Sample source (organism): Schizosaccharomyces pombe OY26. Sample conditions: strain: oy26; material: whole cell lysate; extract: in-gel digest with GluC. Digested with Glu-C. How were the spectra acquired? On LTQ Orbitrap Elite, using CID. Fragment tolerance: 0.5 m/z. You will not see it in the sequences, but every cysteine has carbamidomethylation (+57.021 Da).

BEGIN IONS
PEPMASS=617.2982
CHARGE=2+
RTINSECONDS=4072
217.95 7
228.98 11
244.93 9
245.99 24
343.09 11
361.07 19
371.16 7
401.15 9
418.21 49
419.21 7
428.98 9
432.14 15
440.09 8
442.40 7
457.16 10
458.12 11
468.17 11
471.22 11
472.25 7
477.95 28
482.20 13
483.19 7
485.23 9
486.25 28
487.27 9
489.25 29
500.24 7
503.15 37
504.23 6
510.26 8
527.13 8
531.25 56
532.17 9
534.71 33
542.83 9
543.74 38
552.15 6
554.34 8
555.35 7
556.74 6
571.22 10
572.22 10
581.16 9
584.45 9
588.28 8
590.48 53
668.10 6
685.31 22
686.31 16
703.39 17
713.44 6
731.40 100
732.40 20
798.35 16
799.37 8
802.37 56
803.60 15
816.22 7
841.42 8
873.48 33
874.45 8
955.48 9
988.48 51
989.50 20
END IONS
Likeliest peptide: NMDAALSINRE - confident
Modifications: none; Elemental formula: C49H84N16O19S; Calculated monoisotopic mass: 1232.5819 Da; Precursor error: -0.1 ppm; Protein: Fatty acid synthase subunit alpha (fas2, Q10289); Observed mass: 1232.582 Da
Explained peaks: 418.21 (y3) | 531.25 (y4) | 731.40 (y6) | 802.37 (y7) | 873.48 (y8) | 988.48 (y9) | 245.99 (b2) | 361.07 (b3) | 432.14 (b4) | 503.15 (b5) | 703.39 (b7) | 816.22 (b8) | 543.74 (b10^2) | 401.15 (y3-NH3) | 713.44 (y6-H2O) | 228.98 (b2-NH3) | 343.09 (b3-H2O) | 485.23 (b5-H2O) | 685.31 (b7-H2O) | 798.35 (b8-H2O) | 217.95 (a2) | 588.28 (a6) | 419.21 (y3 M+1) | 504.23 (b5 M+1) | 532.17 (y4 M+1) | 732.40 (y6 M+1) | 874.45 (y8 M+1) | 989.50 (y9 M+1)